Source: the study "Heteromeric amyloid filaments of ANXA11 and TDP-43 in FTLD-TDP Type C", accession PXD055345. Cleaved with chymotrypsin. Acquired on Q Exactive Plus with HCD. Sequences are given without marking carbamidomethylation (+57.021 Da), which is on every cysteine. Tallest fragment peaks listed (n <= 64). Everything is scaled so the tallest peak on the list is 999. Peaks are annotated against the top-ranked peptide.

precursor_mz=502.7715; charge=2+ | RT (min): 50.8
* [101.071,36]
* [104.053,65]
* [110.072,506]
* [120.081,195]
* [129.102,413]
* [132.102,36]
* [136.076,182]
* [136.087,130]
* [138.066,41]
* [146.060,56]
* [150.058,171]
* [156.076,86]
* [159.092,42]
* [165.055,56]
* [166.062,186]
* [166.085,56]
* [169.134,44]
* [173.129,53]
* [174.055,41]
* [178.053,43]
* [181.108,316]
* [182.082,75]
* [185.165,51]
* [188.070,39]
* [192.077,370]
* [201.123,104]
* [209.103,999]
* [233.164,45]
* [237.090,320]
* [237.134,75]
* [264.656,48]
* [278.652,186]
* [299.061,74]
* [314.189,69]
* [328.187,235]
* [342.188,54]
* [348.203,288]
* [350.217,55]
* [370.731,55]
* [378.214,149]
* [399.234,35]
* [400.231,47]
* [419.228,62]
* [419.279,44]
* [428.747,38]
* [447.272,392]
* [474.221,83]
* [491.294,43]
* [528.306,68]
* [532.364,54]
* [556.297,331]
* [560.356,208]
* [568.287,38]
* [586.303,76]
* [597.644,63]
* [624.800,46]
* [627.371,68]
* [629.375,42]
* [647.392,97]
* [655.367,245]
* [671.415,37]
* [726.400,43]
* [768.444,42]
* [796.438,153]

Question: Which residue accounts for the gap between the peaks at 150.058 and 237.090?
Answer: It works out to 87.032, which fits serine (S) (residue mass 87.032).

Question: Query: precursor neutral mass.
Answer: The expression (m/z − 1.00728) × 2 evaluates to 1003.528 Da.

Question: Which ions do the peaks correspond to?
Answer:
mz,ion
150.06,y1
237.09,y2
586.30,y5
796.44,y7
209.10,b2
556.30,b5
278.65,b5²⁺
655.37,b6
328.19,b6²⁺
768.44,b7
568.29,y5-H2O
181.11,a2
528.31,a5
627.37,a6
173.13,internal-IS-CO
201.12,internal-IS
237.13,internal-HV
348.20,internal-HPL
350.22,internal-LHV
447.27,internal-PLHV
560.36,internal-PLHVI
104.05,imm M
110.07,imm H

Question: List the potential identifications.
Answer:
#1 AHPLHVISM - 99%